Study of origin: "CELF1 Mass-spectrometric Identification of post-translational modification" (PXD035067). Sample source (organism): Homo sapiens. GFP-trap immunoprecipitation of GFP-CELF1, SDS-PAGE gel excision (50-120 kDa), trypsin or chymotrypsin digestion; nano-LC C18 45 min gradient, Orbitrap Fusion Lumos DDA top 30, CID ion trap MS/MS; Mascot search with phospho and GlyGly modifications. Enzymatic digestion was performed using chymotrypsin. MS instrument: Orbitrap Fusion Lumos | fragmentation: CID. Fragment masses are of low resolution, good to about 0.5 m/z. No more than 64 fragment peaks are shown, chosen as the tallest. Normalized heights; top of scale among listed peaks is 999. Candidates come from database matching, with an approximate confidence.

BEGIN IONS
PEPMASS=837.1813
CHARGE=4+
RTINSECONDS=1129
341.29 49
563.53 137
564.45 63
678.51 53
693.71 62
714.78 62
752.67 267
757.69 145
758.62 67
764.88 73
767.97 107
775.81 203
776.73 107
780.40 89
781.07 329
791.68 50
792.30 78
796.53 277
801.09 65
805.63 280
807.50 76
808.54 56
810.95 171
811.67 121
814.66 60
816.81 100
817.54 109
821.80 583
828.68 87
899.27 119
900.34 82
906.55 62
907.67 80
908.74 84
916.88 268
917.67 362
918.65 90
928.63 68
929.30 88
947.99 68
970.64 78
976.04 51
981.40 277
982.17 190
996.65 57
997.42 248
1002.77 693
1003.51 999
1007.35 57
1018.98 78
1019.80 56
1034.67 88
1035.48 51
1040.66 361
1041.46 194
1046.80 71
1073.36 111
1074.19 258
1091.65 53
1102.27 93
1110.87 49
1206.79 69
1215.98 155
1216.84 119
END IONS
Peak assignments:
- 563.53: y4
- 678.51: y5
- 807.50: y6
- 906.55: y7
- 1091.65: y9
- 916.88: y16++
- 981.40: y17++
- 907.67: y23+++
- 1002.77: y26+++
- 1040.66: y27+++
- 341.29: b3
- 997.42: b9
- 757.69: b13++
- 899.27: b16++
- 1007.35: b18++
- 752.67: b20+++
- 564.45: y4 iso1
Top candidate: KVLPGMHHPIQM(ox)KPADSEKNNAVEDRKLF (90%) / KVLPGM(ox)HHPIQMKPADSEKNNAVEDRKLF (10%)
Matched intensity: 31%
Backbone bonds with an ion: 13 of 28
Species: Homo sapiens
Measured neutral mass: 3344.696 Da